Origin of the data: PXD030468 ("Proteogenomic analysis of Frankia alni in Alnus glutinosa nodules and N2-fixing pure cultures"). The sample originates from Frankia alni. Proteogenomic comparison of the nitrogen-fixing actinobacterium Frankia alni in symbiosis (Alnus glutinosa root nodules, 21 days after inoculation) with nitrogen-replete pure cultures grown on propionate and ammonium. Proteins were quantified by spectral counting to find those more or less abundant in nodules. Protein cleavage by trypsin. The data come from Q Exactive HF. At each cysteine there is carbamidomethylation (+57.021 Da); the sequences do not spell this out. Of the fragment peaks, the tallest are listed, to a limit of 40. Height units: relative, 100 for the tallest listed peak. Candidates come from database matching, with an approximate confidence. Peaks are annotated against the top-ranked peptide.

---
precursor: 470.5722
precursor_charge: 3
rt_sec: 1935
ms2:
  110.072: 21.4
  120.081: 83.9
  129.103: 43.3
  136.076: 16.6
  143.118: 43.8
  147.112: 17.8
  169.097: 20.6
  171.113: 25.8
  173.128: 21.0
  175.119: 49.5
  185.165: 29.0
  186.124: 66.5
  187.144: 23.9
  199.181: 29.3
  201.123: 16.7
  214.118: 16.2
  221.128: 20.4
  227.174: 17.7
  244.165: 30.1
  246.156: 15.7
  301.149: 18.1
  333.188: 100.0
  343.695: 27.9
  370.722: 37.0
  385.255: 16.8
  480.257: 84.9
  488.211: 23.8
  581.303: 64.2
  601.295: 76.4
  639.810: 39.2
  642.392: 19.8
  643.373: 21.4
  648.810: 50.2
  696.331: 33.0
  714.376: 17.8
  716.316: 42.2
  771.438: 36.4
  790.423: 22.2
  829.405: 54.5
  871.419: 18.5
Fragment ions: 175.119 [y1+]; 246.156 [y2+]; 333.188 [y3+]; 480.257 [y4+]; 581.303 [y5+]; 696.331 [y6+]; 648.810 [y11++]; 201.123 [b2+]; 601.295 [b5+]; 301.149 [b5++]; 714.376 [b6+]; 829.405 [b7+]; 639.810 [y11-H2O++]; 173.128 [a2+]; 488.211 [int. SRED]; 120.081 [Imm-F]
Candidates, best first:
1. ISREDLDTFSAR | very high, 99%
Modifications: none
Theoretical neutral mass: 1408.6947 Da
Precursor mass error: +0.1 ppm
Explained intensity: 53%
Bonds covered: 9 of 11
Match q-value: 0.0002
Protein match: 3-ketoacyl-CoA thiolase (Thiolase I, acetyl-CoA transferase) (fadA, Q0RG14)
Taxon: Frankia alni